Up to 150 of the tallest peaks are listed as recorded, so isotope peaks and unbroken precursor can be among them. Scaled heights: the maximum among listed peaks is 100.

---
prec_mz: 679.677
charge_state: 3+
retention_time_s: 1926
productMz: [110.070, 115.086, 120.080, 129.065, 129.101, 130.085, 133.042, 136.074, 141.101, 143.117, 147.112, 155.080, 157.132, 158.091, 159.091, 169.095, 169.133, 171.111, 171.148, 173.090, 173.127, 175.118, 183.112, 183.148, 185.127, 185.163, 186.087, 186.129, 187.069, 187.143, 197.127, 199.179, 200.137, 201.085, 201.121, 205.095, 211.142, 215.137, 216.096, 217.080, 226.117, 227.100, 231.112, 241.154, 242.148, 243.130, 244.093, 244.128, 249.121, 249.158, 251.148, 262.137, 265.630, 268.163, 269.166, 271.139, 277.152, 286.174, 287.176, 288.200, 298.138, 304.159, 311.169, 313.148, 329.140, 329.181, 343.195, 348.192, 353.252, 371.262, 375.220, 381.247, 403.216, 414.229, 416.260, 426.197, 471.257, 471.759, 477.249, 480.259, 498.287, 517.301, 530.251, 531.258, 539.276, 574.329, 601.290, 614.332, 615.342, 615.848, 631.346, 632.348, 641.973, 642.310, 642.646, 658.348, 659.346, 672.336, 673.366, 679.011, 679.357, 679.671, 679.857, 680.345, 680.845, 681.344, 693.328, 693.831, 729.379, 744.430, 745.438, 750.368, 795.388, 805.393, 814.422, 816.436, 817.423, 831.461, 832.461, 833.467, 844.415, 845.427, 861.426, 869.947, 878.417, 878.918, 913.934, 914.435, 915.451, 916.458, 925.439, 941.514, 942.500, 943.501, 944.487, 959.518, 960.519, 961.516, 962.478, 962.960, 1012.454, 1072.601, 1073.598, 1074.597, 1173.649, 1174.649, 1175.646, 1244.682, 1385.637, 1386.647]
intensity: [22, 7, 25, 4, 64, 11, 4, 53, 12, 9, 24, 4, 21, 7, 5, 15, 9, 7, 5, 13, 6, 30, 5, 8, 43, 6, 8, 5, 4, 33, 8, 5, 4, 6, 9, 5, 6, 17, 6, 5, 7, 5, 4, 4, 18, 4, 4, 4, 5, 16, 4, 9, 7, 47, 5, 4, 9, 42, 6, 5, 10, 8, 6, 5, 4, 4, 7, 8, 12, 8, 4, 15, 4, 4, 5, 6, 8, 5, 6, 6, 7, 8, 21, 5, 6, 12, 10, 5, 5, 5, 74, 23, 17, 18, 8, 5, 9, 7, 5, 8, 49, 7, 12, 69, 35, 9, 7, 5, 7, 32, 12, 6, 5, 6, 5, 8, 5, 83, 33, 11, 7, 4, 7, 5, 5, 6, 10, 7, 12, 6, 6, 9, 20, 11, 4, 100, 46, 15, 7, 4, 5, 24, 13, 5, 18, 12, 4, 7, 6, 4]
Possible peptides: {"IPAEQISESEHGELAALDK": "90%"}
PTMs: none | Formula: C87H141N23O33 | Theoretical neutral mass: 2036.0062 Da | Matched intensity: 15% | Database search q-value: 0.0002
Peak annotations: 129.101 y1-H2O, 147.112 y1, 110.070 H immonium, 642.310 y18^3+ M+1, 641.973 y18^3+, 130.085 y1-NH3, 913.934 y17^2+, 262.137 y2, 517.301 y5, 816.436 y8, 642.646 y18^3+ M+2, 183.148 a2, 914.435 y17^2+ M+1, 693.328 y13^2+, 679.671 p^3+, 1385.637 y13, 805.393 y15-NH3^2+, 211.142 b2, 477.249 y9^2+, 539.276 b5, 878.918 y16^2+ M+1, 878.417 y16^2+, 693.831 y13^2+ M+1, 244.128 y2-H2O, 375.220 y3, 1386.647 y13 M+1
Probable co-eluting peptide: IATIQSLGGTGALR, 2+, precursor 679.40. Ions: 175.118 y1, 185.127 b2, 286.174 b3, 288.200 y2, 416.260 y4, 574.329 y6, 631.346 y7, 744.430 y8, 831.461 y9, 959.518 y10, 1072.601 y11, 1173.649 y12, 1244.682 y13

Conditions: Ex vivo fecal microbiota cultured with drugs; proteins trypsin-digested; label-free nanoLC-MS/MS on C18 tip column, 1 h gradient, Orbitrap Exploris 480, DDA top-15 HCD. Sample details: organism: human gut metagenome; material: feces (ex vivo cultured gut microbiota). Digestion enzyme: trypsin. Peptides were fragmented with HCD and the spectra were recorded on Orbitrap Exploris 480.